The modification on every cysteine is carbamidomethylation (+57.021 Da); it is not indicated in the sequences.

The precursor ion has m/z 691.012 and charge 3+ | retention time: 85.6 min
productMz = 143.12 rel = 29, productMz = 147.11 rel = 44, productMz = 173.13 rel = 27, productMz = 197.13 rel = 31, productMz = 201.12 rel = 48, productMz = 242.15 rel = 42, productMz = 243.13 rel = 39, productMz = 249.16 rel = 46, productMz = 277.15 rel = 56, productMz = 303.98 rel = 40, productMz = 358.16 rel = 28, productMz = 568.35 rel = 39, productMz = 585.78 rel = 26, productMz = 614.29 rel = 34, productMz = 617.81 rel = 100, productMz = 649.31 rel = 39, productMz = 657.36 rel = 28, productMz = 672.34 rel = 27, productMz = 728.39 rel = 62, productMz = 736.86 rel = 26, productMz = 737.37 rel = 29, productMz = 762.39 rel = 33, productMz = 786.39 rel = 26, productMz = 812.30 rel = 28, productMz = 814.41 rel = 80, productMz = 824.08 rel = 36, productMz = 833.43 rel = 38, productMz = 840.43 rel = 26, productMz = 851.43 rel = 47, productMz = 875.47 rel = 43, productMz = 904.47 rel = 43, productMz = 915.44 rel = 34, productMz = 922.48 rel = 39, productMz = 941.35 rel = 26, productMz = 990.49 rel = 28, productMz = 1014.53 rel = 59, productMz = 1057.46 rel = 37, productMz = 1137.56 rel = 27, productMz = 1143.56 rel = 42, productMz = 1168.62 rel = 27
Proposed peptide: AGIEDIESLESLSLDQHSK
Probability correct: 0.90
Alternative assignments: none in contention
Molecular formula: C87H143N23O35 | Calculated mass: 2070.0117 Da | Matched intensity: 29% | Bond coverage: 8 of 18 | From protein: PDZ domain-containing protein 8 (PDZD8, E1BPC2) | Organism: Bos taurus
Peak identities: 147.11 y1; 242.15 b3; 358.16 internal-IED; 614.29 y5; 672.34 y12++; 736.86 y13++; 737.37 y13++ isotope; 814.41 y7; 915.44 y16++; 1014.53 y9; 1143.56 y10

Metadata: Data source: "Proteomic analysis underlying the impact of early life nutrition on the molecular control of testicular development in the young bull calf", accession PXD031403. Biological source: Bos taurus. Experimental condition: material: testes parenchyma. The protein sample was treated with trypsin for digestion. Spectra were recorded on Q Exactive using HCD fragmentation.